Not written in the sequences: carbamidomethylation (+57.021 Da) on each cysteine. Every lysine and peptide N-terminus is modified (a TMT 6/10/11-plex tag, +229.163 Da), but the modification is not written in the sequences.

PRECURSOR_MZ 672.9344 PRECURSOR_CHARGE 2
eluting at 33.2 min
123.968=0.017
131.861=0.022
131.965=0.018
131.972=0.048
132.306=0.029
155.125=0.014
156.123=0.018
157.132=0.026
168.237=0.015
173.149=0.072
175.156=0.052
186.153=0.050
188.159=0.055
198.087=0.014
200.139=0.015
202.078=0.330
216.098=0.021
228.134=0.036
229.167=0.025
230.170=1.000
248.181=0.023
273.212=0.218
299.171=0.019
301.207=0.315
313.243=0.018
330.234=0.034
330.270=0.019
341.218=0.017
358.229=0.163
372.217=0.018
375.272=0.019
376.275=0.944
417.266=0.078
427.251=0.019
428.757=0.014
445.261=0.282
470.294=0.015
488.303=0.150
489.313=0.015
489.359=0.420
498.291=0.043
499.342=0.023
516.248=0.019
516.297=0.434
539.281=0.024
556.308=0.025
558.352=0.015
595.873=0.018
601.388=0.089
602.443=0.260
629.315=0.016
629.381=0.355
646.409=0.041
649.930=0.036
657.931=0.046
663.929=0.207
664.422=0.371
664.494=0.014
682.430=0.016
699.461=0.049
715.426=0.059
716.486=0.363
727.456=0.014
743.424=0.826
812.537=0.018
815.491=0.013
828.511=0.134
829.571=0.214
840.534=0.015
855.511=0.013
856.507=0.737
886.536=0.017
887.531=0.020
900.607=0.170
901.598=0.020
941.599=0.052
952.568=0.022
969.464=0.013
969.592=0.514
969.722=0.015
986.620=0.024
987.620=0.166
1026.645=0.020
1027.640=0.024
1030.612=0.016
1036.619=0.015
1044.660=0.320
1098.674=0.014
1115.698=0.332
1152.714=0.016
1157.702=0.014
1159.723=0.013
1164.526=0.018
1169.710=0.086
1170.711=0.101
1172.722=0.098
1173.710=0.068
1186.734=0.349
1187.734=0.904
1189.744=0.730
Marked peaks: 376.28 -> y1 +K, 489.36 -> y2 +I, 602.44 -> y3 +L, 716.49 -> y4 +N, 829.57 -> y5 +L, 900.61 -> y6 +A, 1044.66 -> y8 +GS, 301.21 -> b1 +A, 358.23 -> b2 +G, 445.26 -> b3 +S, 516.30 -> b4 +A, 629.38 -> b5 +L, 743.42 -> b6 +N, 856.51 -> b7 +L, 969.59 -> b8 +I, 699.46 -> y4-NH3, 812.54 -> y5-NH3, 1026.65 -> y8-H2O, 1027.64 -> y8-NH3, 427.25 -> b3-H2O, 498.29 -> b4-H2O, 952.57 -> b8-NH3, 273.21 -> a1, 330.23 -> a2, 417.27 -> a3, 488.30 -> a4, 601.39 -> a5, 715.43 -> a6, 828.51 -> a7, 941.60 -> a8, 663.93 -> precursor-H2O 2+, 664.42 -> precursor-NH3 2+, 198.09 -> internal GSA-H2O, 200.14 -> internal LN-CO, 216.10 -> internal GSA, 228.13 -> internal LN, 299.17 -> internal ALN, 341.22 -> internal LNL, 230.17 -> cleaved tag
Peptide: AGSALNLIK
Reliability: confident
Elemental formula: C55[13C]8H111N13[15N]2O16
Monoisotopic mass: 1343.8542 Da
Mass error: +0.0 ppm
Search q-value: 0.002
Observed mass: 1343.854 Da

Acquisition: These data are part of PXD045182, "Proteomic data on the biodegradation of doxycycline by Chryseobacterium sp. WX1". Organism of origin: Chryseobacterium sp. P567. Sample conditions: strain: WX1; material: cells; time: 24 h; medium: doxycycline degradation medium. Digestion enzyme: trypsin. Instrument: Orbitrap Exploris 480; fragmentation: HCD.